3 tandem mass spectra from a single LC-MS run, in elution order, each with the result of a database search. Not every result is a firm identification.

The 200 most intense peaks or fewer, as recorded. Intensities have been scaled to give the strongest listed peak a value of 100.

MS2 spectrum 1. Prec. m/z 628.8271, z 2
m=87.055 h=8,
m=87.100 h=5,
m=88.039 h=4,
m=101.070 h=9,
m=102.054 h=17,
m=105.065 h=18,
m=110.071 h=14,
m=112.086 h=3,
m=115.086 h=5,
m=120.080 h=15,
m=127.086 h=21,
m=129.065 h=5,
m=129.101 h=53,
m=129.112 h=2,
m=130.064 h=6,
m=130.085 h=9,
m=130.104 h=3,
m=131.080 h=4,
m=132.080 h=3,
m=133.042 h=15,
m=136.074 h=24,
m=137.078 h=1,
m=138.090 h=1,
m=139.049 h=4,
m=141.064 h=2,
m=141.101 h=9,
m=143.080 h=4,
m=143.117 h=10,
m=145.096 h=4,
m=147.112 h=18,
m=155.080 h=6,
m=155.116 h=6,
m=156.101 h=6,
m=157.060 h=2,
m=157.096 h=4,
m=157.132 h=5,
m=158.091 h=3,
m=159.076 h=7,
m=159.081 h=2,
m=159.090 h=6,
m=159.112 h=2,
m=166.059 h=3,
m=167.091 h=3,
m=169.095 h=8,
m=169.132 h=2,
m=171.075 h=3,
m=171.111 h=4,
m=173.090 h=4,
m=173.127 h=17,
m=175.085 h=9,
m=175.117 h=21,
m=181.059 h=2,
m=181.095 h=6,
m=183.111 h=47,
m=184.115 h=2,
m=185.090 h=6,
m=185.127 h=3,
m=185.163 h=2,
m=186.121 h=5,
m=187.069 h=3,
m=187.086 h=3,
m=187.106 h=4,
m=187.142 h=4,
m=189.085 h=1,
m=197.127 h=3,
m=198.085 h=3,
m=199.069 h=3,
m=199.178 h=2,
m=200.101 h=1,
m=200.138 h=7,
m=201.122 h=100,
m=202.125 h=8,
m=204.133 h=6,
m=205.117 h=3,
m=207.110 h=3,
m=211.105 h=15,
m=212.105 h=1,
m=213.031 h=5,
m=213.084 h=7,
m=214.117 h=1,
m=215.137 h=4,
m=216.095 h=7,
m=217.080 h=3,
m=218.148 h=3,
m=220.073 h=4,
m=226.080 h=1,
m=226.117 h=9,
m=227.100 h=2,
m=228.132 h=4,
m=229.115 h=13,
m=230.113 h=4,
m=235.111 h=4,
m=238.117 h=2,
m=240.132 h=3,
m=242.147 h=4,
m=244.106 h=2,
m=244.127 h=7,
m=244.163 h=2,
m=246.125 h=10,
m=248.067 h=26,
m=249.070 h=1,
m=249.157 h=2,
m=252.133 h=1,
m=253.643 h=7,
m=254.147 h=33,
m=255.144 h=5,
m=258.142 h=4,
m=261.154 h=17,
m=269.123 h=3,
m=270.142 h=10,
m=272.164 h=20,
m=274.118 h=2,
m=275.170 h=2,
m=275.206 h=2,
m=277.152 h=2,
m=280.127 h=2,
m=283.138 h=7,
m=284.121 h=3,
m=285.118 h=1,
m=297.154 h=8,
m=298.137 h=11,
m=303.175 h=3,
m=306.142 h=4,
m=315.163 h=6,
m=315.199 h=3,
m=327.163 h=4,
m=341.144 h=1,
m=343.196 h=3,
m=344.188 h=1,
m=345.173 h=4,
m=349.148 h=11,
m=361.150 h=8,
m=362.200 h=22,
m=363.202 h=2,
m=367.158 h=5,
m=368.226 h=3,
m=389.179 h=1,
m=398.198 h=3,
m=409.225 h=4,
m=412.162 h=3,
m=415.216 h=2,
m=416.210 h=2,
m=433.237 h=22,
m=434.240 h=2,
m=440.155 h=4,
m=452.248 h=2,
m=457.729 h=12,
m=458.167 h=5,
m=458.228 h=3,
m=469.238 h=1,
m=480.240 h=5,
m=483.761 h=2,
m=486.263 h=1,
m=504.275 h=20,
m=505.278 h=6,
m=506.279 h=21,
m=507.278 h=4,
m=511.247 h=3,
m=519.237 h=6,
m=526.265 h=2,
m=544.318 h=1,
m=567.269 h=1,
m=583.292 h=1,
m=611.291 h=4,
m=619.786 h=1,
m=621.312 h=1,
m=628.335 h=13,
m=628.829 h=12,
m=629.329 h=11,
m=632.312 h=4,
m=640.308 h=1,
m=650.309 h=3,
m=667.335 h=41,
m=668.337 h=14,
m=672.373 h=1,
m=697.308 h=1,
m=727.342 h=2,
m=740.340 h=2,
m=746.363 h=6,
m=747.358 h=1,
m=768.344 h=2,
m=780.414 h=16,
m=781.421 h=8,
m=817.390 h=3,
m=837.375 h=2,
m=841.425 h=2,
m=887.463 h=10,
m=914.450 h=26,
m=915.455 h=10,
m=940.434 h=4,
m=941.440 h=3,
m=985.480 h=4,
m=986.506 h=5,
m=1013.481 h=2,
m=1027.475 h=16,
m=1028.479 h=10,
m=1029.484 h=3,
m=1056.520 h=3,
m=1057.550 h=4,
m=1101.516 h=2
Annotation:
147.112 y1
218.148 y2
519.237 y4
746.363 y6
914.450 y8
457.729 y8++
985.480 y9
1056.520 y10
201.122 b2
343.196 b4
129.101 y1-H2O
130.085 y1-NH3
200.138 y2-H2O
183.111 b2-H2O
254.147 b3-H2O
173.127 a2
244.163 a3
315.199 a4
230.113 internal-SAA
240.132 internal-AAP
283.138 internal-PAN
327.163 internal-SAAP
511.247 internal-PANID
697.308 internal-PANIDE[Carbamidomethyl]
87.055 imm N
88.039 imm D
184.115 b2-H2O isotope
202.125 b2 isotope
458.228 y8++ isotope
915.455 y8 isotope
Likeliest peptide: LSAAPANIDE[Carbamidomethyl]AK
How sure: low
Competing matches: LSAAPANID[Carbamidomethyl]EAK [very low]

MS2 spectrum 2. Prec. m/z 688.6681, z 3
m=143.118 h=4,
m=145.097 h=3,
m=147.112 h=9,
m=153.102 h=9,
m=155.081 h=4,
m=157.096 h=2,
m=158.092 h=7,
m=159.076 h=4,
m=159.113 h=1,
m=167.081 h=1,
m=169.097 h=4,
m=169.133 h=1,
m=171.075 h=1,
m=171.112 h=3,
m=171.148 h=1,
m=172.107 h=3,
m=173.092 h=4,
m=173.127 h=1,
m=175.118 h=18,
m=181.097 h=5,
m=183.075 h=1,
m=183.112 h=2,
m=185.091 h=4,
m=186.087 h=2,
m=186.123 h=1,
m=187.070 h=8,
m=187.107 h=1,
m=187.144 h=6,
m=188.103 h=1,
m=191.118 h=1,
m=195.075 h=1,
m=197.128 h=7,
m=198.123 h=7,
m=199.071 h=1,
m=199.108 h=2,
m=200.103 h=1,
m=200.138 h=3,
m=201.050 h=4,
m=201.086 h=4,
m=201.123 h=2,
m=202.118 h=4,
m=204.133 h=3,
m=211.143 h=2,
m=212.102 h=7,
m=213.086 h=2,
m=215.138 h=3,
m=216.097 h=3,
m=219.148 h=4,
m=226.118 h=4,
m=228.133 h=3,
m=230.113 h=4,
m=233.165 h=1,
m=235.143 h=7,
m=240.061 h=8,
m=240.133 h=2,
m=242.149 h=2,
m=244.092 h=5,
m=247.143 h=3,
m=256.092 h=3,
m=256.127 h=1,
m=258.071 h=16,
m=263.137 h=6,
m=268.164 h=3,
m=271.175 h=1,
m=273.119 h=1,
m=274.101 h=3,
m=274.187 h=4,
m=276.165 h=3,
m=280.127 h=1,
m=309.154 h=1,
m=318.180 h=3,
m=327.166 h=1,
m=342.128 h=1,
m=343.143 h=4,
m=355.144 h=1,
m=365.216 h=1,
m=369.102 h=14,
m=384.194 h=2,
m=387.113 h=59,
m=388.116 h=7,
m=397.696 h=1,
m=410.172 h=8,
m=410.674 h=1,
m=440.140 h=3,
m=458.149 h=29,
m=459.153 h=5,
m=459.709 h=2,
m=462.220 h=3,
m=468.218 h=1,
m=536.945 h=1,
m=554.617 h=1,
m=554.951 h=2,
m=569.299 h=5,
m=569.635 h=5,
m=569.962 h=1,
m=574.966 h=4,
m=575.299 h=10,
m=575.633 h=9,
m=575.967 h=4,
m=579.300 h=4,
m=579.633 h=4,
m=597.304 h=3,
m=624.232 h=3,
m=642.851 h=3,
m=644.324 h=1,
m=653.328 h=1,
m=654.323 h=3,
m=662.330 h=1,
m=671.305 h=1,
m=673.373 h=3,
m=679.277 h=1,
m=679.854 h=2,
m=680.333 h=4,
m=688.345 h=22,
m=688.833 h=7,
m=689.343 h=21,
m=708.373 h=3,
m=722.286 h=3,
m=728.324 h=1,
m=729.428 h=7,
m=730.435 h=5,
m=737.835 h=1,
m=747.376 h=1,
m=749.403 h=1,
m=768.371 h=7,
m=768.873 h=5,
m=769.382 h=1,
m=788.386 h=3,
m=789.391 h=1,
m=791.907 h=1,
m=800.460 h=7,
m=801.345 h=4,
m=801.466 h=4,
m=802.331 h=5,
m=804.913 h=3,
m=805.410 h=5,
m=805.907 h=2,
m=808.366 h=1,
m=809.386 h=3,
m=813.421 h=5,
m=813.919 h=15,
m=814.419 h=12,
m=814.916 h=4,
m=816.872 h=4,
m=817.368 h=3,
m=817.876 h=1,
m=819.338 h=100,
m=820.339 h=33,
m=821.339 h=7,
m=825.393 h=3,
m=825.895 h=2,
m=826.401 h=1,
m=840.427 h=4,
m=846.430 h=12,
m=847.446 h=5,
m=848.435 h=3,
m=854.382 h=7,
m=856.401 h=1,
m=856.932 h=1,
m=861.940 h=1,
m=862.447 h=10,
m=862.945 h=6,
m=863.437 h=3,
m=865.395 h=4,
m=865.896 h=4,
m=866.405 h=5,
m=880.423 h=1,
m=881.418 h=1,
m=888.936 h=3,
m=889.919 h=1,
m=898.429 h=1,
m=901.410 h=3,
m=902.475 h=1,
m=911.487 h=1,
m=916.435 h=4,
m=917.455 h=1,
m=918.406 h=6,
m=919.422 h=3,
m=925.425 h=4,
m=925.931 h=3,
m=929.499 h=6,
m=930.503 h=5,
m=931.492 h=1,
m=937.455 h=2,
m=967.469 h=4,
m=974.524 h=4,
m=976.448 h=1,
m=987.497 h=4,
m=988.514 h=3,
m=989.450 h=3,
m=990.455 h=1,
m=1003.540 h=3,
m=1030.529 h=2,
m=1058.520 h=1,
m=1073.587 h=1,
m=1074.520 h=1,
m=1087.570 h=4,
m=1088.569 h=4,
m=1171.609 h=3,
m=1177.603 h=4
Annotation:
175.118 y1
846.430 y8
974.524 y9
654.323 y12++
768.371 y14++
825.393 y15++
889.919 y16++
925.425 y17++
215.138 b2
158.092 y1-NH3
816.872 y15-NH3++
916.435 y17-H2O++
197.128 b2-H2O
268.164 b3-H2O
187.144 a2
768.873 y14++ isotope
817.368 y15-NH3++ isotope
817.876 y15-NH3++ 2nd isotope
825.895 y15++ isotope
826.401 y15++ 2nd isotope
925.931 y17++ isotope
Likeliest peptide: ITAENP[Oxidation]DEGFKPTSGSIER
How sure: very low
Competing matches: none

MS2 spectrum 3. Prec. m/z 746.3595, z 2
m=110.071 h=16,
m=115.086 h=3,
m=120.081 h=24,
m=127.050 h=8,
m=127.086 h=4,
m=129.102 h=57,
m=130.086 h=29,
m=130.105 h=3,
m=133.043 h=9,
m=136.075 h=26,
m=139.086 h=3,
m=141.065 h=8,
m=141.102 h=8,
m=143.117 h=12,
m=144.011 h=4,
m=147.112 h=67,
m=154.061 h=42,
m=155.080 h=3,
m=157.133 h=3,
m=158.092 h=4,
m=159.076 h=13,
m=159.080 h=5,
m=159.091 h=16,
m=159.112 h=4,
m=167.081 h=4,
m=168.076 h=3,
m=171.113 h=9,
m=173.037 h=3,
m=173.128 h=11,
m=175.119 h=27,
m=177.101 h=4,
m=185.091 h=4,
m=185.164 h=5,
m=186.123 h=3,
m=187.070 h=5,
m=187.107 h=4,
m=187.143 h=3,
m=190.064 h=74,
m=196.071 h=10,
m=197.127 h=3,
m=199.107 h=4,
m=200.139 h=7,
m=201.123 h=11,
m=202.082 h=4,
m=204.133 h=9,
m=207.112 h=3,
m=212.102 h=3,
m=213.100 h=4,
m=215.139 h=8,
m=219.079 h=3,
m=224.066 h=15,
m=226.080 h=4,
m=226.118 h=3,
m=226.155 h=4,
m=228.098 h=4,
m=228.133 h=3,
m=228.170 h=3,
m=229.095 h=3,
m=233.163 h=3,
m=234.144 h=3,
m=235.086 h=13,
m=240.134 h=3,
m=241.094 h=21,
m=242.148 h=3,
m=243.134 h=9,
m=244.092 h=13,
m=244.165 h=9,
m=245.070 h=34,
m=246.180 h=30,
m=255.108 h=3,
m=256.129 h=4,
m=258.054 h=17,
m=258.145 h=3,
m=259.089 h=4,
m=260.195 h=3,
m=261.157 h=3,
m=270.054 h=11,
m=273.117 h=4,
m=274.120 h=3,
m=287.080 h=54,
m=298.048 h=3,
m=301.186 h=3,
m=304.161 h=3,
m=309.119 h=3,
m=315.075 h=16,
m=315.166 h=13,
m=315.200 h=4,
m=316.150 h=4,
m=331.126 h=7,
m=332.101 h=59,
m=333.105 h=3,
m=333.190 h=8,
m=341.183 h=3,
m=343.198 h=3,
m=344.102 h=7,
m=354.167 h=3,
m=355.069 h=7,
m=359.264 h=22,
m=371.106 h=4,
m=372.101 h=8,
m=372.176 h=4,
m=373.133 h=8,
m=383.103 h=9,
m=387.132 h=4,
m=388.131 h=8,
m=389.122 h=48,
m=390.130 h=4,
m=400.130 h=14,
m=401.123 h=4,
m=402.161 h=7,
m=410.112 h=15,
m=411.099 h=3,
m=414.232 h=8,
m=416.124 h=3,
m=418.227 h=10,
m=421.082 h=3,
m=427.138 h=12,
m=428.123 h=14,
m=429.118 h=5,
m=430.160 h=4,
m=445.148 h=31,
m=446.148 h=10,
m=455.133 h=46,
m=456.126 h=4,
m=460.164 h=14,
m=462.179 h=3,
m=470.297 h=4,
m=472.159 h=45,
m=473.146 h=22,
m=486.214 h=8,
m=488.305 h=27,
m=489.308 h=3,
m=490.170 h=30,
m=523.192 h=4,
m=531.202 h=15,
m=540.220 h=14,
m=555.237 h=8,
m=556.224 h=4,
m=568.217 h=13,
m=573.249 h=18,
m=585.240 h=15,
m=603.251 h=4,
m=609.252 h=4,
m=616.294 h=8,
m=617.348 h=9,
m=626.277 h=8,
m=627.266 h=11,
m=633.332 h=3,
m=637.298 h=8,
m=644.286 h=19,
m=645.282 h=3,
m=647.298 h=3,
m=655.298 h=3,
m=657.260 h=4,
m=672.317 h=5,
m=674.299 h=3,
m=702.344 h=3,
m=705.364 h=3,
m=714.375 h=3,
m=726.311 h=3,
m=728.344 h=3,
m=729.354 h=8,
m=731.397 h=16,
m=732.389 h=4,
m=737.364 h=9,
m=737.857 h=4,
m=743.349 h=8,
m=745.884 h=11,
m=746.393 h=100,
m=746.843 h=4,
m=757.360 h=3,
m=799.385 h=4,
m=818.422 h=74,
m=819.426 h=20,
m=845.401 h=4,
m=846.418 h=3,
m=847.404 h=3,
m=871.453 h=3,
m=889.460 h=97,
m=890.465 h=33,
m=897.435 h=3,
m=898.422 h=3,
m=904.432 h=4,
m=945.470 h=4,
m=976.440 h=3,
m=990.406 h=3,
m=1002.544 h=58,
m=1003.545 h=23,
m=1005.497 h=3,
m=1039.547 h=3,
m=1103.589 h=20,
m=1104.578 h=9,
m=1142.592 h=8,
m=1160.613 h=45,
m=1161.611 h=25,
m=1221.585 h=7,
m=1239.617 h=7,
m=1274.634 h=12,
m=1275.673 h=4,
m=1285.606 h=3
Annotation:
147.112 y1
246.180 y2
359.264 y3
488.305 y4
617.348 y5
731.397 y6
818.422 y7
889.460 y8
1002.544 y9
1103.589 y10
1160.613 y11
332.101 b2
389.122 b3
490.170 b4
603.251 b5
129.102 y1-H2O
130.086 y1-NH3
228.170 y2-H2O
470.297 y4-H2O
871.453 y8-H2O
1142.592 y11-H2O
315.075 b2-NH3
472.159 b4-H2O
473.146 b4-NH3
585.240 b5-H2O
657.260 b6-NH3
190.064 a1
462.179 a4
141.065 internal-GT-H2O
159.076 internal-GT
187.143 internal-TL-CO
197.127 internal-TL-H2O
202.082 internal-SN
215.139 internal-TL
226.080 internal-NE-H2O
243.134 internal-EL
244.092 internal-NE
255.108 internal-NGT-H2O
259.089 internal-EE
273.117 internal-NGT
331.126 internal-SNE
343.198 internal-GTLA
354.167 internal-EEL-H2O
372.176 internal-EEL
373.133 internal-NEE
402.161 internal-ASNE
460.164 internal-SNEE
486.214 internal-NEEL
133.043 imm C(cam)
130.105 y1-H2O isotope
333.105 b2 isotope
390.130 b3 isotope
489.308 y4 isotope
819.426 y7 isotope
890.465 y8 isotope
1003.545 y9 isotope
1161.611 y11 isotope
Likeliest peptide: [Carbamidomethyl]-C[Carbamidomethyl]NGTLASNEELVK
How sure: medium
Competing matches: none

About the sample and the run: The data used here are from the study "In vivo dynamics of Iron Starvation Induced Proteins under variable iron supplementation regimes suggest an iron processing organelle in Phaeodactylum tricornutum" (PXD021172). Sample from Phaeodactylum tricornutum. The sample: material: cells. Digestion of the proteins employed trypsin. Instrument of acquisition: Q Exactive Plus.